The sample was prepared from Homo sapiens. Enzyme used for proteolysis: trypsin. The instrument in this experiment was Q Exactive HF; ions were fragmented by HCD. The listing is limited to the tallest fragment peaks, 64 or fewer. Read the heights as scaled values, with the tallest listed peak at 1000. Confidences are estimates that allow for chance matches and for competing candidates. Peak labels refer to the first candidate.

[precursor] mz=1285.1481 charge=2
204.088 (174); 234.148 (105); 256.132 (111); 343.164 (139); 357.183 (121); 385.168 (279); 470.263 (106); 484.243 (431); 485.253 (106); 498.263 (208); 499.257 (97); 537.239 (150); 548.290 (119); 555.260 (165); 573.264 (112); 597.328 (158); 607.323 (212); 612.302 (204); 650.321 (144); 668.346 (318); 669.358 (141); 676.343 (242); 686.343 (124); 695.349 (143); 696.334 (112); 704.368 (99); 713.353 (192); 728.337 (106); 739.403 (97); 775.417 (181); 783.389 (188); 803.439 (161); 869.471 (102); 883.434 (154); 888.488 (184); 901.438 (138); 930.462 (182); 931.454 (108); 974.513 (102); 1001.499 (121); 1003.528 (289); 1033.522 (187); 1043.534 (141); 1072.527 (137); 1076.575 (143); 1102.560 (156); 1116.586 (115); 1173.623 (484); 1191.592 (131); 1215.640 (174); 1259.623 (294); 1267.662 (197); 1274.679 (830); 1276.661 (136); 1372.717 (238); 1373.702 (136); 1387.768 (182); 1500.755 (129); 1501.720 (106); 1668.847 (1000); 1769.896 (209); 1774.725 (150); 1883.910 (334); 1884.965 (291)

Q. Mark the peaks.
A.
1668.847	y15
484.243	y4
1883.910	y17
1259.623	y11
1372.717	y12
1769.896	y16
498.263	int(PASEI)
612.302	int(PASEIN)
783.389	y7
930.462	y8
597.328	y5
883.434	b9-H2O
1043.534	y9
901.438	b9
1500.755	y13
686.343	b7
357.183	b4
573.264	b6
256.132	int(PAS)
234.148	y2

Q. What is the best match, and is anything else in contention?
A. STPASEINTPAQISELFDAISYSK (prob. 0.99)

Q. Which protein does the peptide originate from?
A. Aminopeptidase N (ANPEP, P15144), residues 456 to 479.

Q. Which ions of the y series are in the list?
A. y2, y4, y5, y7, y8, y9, y11, y12, y13, y15, y16 and y17.